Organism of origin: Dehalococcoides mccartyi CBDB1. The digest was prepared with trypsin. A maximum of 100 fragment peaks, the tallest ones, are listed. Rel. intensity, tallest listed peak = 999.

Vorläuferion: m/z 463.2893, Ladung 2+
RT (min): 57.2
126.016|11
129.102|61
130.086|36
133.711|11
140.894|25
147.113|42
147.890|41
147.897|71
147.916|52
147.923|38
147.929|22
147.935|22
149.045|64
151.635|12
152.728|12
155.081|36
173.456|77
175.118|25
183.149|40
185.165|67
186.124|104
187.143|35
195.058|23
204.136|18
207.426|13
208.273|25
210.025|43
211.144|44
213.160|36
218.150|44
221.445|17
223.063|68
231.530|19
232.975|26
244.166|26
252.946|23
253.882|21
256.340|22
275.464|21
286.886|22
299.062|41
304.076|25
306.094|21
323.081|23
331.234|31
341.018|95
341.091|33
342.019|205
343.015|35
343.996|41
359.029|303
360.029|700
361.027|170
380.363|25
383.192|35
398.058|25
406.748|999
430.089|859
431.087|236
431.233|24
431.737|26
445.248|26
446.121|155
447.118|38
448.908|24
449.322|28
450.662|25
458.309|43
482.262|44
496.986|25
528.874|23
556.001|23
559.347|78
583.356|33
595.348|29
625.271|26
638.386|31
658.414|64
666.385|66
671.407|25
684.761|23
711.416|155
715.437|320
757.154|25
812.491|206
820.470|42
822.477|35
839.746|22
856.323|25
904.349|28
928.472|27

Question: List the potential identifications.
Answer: LPGVEVLAK (99%)

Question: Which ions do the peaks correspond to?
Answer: y1-H2O 129.102, y1-NH3 130.086, y1 147.113, a2 183.149, b2 211.144, y2 218.150, y3 331.234, int(PGVE) 383.192, y8^2+ 406.748, int(PGVEV) 482.262, y5 559.347, b6 595.348, y6 658.414, y7 715.437, y8 812.491